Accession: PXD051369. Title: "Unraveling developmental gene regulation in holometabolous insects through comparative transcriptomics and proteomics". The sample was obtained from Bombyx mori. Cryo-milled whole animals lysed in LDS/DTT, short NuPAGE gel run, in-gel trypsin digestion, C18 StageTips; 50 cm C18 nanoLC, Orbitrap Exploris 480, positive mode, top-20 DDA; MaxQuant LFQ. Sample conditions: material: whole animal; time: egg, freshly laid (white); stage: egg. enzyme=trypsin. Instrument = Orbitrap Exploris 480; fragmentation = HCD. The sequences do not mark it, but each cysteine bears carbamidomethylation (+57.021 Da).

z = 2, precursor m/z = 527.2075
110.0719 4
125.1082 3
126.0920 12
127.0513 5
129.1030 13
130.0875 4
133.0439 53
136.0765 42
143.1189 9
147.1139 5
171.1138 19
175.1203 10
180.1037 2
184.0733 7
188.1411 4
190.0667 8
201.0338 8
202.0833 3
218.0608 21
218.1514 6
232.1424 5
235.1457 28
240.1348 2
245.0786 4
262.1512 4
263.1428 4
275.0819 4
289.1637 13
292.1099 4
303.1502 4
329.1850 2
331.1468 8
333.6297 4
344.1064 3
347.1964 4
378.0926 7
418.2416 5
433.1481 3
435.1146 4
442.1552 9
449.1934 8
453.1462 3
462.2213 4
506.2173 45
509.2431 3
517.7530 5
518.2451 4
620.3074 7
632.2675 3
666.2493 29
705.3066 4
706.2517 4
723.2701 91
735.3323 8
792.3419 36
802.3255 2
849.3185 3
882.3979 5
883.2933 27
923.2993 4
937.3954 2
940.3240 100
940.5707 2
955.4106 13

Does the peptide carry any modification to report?
Modifications to report: none.

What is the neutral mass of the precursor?
Result 1052.400 Da; calc: (m/z − 1.00728) × 2.

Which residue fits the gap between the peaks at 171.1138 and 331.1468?
Gap of 160.0330 observed, consistent with residue mass 160.0306 for cysteine (C) with carbamidomethylation.

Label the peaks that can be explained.
y1 = 175.1203, y2 = 232.1424, y3 = 289.1637, y4 = 449.1934, y5 = 506.2173, y6 = 666.2493, y6²⁺ = 333.6297, y7 = 723.2701, y8²⁺ = 442.1552, y9 = 940.3240, b2 = 171.1138, b3 = 331.1468, y9-NH3 = 923.2993, a2 = 143.1189, a3 = 303.1502, int(GC-CO) = 190.0667, int(GC) = 218.0608, int(GCG) = 275.0819, int(CGC) = 378.0926, int(GCGC) = 435.1146, immonium C(cam) = 133.0439

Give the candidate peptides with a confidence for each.
IGCGCGCGGR
Conf.: 0.99
Alternative assignments: none

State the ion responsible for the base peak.
That peak, m/z 940.3240, is y9: the last 9 residues (GCGCGCGGR), charge 1+.